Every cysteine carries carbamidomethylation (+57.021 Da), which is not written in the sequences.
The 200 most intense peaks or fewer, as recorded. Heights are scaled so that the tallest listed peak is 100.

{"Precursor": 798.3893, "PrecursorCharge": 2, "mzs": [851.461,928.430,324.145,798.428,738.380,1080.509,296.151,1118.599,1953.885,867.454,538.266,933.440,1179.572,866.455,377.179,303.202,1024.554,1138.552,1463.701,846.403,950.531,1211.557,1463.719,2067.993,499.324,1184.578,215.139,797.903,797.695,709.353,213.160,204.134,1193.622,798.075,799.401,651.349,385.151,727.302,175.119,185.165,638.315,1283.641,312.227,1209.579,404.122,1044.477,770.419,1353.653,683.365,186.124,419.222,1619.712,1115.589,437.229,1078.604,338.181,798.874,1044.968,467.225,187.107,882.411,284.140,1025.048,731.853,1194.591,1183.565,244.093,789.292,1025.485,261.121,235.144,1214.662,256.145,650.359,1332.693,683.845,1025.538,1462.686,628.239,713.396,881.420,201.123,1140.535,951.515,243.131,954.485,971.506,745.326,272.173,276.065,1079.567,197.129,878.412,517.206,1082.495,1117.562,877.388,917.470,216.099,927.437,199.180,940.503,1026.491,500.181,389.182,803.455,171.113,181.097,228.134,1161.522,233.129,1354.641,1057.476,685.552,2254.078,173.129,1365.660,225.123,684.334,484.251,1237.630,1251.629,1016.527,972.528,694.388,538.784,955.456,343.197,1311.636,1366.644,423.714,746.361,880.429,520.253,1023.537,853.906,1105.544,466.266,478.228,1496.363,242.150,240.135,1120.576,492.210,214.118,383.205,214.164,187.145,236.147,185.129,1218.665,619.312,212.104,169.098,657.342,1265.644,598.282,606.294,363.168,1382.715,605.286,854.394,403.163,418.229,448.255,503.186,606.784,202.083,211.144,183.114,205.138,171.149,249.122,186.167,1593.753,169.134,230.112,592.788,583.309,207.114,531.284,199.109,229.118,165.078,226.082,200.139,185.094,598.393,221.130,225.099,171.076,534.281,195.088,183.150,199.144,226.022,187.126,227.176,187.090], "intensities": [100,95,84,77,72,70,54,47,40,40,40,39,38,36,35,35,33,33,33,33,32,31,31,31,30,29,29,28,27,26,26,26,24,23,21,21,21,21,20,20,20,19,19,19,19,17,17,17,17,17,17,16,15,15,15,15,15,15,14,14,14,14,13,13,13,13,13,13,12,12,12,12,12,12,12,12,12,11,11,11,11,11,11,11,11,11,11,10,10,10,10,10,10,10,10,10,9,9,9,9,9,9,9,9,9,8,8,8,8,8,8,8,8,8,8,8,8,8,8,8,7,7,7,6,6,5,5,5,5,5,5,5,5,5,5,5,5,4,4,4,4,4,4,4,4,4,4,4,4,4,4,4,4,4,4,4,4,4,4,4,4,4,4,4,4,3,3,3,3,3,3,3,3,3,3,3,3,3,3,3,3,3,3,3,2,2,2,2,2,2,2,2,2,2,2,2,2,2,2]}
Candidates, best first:
1) ELCDQVLSLAEYR, confident, 99%
Mods: only the fixed ones; Formula: C68H110N18O24S; Calculated monoisotopic mass: 1594.7661 Da; Error: -1.3 ppm; Matched intensity: 19%; Backbone bonds with an ion: 11 of 12; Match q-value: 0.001; Observed mass: 1594.764 Da; Order not fixed by the main ion series: E1-L2
Ions assigned:
175.119 y1
215.139 a2
225.123 b2-H2O
243.131 b2
338.181 y2
385.151 b3-H2O
403.163 b3
404.122 CDQ internal
467.225 y3
500.181 b4-H2O
517.206 LCDQ internal
520.253 y4-H2O
531.284 y9-NH3++
538.266 y4
628.239 b5-H2O
651.349 y5
727.302 b6-H2O
738.380 y6
745.326 b6
851.461 y7
927.437 b8-H2O
950.531 y8
1078.604 y9
1193.622 y10
1353.653 y11

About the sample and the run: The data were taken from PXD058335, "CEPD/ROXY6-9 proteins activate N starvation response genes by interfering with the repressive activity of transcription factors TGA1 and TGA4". Sample species: Arabidopsis thaliana. Sample conditions: strain: Col-0; material: root; treatment: biotin 150 µM, 1 h; extract: streptavidin pull-down of biotinylated proteins. The enzyme used for digestion was trypsin. Instrument for these spectra: Q Exactive HF. The software merged each recognised isotope cluster into one peak at charge 1.